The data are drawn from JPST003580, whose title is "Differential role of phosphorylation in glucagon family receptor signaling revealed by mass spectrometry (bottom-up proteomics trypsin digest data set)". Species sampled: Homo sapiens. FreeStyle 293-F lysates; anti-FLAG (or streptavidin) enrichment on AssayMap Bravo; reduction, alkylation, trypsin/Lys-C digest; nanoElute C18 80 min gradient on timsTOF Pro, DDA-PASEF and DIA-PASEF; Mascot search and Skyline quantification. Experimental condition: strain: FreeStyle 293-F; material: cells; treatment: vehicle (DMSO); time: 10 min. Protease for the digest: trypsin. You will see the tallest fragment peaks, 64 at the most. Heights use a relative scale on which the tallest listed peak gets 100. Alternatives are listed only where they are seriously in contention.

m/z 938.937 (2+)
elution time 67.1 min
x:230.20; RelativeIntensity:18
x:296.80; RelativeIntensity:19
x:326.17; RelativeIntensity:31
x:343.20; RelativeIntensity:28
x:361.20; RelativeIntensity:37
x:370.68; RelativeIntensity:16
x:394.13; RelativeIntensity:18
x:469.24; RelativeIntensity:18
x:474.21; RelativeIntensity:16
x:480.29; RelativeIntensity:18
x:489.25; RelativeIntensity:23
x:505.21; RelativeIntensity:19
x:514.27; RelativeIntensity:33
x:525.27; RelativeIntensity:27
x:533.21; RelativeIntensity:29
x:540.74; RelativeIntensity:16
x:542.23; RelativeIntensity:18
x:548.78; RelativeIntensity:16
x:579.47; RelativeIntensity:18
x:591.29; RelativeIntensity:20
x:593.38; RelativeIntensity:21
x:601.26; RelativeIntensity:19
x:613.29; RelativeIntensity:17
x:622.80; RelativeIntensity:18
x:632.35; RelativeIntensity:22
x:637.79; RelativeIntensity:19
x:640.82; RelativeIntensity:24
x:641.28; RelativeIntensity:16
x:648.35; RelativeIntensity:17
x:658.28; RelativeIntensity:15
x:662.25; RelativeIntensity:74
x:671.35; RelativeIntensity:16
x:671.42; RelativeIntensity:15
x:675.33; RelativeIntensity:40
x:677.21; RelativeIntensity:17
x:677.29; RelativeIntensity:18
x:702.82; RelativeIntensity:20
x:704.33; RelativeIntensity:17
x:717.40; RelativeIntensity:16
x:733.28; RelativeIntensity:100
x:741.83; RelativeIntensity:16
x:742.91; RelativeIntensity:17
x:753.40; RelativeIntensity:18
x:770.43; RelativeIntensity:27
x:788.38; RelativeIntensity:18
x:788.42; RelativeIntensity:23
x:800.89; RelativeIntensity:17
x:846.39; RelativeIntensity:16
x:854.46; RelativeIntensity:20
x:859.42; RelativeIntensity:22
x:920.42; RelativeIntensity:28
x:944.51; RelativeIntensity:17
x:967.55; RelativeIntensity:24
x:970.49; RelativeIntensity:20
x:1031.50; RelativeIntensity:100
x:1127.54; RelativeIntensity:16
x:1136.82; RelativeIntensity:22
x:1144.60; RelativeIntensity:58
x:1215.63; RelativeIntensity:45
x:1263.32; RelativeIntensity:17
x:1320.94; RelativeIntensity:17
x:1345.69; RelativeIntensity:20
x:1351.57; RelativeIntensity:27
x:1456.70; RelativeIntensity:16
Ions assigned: 361.20: y2 +WR, 489.25: y3 +Q, 675.33: y4 +W, 788.42: y5 +L, 1031.50: y7 +QD, 1144.60: y8 +I, 1215.63: y9 +A, 533.21: b4, 662.25: b5 +E, 733.28: b6 +A, 505.21: a4
Proposed peptide: [Carbamidomethyl]-MTDQEAIQDLWQWR
Confidence in the match: moderate